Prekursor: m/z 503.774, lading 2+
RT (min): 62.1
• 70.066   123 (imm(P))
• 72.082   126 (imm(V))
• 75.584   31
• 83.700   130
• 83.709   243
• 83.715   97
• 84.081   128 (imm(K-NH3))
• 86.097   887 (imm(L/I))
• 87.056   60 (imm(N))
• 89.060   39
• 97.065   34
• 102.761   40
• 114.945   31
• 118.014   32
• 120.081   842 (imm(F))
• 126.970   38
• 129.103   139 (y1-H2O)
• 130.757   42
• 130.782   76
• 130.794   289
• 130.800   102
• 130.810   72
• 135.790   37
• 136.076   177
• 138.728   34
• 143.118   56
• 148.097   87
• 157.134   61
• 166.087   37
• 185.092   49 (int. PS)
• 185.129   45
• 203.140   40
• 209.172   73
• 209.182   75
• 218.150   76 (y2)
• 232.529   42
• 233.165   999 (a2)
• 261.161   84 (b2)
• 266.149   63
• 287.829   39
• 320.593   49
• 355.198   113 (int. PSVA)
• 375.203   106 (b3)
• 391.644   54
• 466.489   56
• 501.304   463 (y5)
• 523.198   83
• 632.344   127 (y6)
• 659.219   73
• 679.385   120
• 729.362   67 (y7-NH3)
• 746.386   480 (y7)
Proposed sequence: FINMPSVAK [confident]
PTMs: none
Formula: C46H75N11O12S
Monoisotopic mass: 1005.5317 Da
Neutral mass: 1005.533 Da

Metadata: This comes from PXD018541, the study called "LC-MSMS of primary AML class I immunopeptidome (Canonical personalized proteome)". The sample under study is from Homo sapiens. Experimental condition: material: leukemic blasts; clinical group: acute myeloid leukemia; extract: MHC class I peptides. Data were acquired on peptides that had not been treated with a protease. Source instrument: Q Exactive HF.